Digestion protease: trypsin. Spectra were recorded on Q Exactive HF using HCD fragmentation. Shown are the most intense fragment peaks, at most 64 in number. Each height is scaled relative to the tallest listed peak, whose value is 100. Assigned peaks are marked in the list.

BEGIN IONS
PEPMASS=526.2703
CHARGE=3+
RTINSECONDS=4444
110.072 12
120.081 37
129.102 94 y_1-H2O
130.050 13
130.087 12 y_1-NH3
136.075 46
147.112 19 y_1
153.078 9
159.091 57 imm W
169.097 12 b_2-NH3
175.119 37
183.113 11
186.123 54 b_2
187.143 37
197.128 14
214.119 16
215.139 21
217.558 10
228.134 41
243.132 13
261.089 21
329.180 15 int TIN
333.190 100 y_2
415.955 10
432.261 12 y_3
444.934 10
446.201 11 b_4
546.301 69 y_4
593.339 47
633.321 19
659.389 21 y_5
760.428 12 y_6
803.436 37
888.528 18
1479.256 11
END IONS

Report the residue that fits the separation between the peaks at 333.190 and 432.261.
The spacing comes out at 99.071. That corresponds to valine (V), residue mass 99.068.

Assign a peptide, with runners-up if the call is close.
1. GKMELEETINVWK (secure, 99%)

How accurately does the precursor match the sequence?
Taking 526.2728 as the calculated m/z, the error equals -4.8 ppm.

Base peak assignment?
m/z 333.190 corresponds to y_2, i.e. the last 2 residues (WK), charge 1+.

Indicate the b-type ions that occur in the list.
b2 and b4.

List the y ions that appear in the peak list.
y1, y2, y3, y4, y5 and y6.